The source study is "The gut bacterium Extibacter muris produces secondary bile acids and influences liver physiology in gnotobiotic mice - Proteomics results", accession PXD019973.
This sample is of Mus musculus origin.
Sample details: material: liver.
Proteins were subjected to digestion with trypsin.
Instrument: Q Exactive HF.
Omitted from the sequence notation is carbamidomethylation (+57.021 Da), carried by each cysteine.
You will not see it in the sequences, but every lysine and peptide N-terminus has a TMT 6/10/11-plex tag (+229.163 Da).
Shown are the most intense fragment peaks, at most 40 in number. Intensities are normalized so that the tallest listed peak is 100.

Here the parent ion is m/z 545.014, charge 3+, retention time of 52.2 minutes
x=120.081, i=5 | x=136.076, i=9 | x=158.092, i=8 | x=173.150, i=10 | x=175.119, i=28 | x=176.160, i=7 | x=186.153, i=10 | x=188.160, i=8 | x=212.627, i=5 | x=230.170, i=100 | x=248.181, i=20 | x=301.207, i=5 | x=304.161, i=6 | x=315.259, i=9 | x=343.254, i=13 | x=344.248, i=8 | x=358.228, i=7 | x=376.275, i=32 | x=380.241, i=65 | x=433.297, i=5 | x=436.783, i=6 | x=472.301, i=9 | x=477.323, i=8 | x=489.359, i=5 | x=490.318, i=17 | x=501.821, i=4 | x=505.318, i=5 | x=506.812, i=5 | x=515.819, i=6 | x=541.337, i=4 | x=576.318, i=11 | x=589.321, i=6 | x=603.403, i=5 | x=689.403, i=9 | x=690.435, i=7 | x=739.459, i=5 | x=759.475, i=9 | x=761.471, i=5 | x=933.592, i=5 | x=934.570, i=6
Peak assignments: intact tag = 230.17; y1 = 376.28; b3^2+ = 380.24; y2 = 433.30; b4^2+ = 436.78; b5^2+ = 472.30; y3 = 490.32; b6-H2O^2+ = 506.81; b6^2+ = 515.82; y4 = 603.40; y5 = 690.44; b3 = 759.48; y6 = 761.47
Likeliest peptide: KGDIASLGGK
Posterior probability: 99%
Modifications: only the fixed ones | Chemical formula: C64[13C]12H132N15[15N]3O20 | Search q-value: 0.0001 | Taxon: Mus musculus